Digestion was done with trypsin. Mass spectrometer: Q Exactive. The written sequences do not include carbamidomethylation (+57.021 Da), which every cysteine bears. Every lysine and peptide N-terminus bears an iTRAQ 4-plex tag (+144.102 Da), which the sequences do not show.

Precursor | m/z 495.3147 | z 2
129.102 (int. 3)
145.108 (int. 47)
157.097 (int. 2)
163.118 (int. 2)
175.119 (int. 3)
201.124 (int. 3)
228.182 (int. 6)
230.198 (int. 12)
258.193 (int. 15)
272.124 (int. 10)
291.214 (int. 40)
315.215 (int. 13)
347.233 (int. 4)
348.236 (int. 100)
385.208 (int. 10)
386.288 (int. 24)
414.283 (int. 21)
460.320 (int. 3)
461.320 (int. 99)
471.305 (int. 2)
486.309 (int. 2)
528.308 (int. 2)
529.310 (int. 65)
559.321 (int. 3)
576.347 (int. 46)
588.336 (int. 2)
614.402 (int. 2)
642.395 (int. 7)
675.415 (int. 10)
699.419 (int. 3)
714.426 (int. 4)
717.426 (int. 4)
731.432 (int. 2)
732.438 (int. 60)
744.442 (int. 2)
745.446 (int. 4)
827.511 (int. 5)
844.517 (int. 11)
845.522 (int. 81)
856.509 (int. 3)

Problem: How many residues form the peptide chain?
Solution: Residue count: 7.

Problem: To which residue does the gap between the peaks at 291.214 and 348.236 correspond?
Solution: gap=57.022; residue=glycine (G); residue mass=57.021

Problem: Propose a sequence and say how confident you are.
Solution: LGVDIGK
Match confidence: 99%
Also possible: none close

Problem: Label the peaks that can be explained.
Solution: 291.214: y1; 348.236: y2; 461.320: y3; 576.347: y4; 675.415: y5; 732.438: y6; 258.193: b1; 315.215: b2; 414.283: b3; 529.310: b4; 642.395: b5; 699.419: b6; 559.321: y4-NH3; 714.426: y6-H2O; 230.198: a1; 386.288: a3; 614.402: a5; 486.309: p-H2O++; 129.102: int GV-CO; 157.097: int GV; 272.124: int GVD; 385.208: int GVDI; 145.108: whole tag

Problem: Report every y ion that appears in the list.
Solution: y1, y2, y3, y4, y5 and y6.

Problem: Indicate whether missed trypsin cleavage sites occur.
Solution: Missed cleavages: none.

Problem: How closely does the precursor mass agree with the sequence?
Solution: The m/z should be 495.3153 in theory, so the error is -1.2 ppm.

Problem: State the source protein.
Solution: ADP/ATP translocase 4 (Slc25a31, Q3V132), residues 154 to 160.